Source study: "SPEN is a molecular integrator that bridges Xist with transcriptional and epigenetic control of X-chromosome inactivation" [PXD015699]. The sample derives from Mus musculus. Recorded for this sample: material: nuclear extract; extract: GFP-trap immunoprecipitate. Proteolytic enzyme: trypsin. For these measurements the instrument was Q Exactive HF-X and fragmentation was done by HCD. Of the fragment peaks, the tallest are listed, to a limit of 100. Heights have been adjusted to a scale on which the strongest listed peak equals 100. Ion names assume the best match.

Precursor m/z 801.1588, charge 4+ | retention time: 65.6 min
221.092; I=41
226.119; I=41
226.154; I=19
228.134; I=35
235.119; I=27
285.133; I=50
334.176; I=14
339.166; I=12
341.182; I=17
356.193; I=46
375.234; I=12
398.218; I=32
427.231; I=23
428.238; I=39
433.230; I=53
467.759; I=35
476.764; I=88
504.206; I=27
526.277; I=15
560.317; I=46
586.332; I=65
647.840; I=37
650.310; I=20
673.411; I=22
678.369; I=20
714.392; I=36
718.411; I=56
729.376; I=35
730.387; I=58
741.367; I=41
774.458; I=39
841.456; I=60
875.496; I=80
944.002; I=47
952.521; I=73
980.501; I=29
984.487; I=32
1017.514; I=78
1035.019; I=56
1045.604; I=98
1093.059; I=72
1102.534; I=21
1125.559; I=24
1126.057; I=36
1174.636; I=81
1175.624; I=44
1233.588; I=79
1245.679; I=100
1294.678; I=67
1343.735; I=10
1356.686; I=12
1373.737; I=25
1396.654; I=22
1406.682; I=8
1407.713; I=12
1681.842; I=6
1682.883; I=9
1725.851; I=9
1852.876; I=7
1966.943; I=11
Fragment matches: 718.411 (y8), 428.238 (y9^2+), 952.521 (y10), 476.764 (y10^2+), 841.456 (y16^2+), 980.501 (y18^2+), 1093.059 (y20^2+), 285.133 (b2), 398.218 (b3), 526.277 (b4), 741.367 (b6), 1017.514 (b8), 1125.559 (b18^2+), 467.759 (y10-H2O^2+), 228.134 (int GGL), 356.193 (int LQN), 504.206 (int PQYD), 730.387 (int PVYRVD), 1126.057 (b18^2+ isotope)
Interpretation: FHLQNTLYPQYDPVYRVDPHGGGLLSSK
Posterior probability: 0.90
PTMs: none
Theoretical neutral mass: 3200.6043 Da
Bond coverage: 10 of 27
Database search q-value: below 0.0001
Species: Mus musculus
Measured neutral mass: 3200.606 Da
Order taken from the database: F1-H2, N5-T6, L7-Y8, P9-Q10, Y11-D12, P13-D18, G21-K28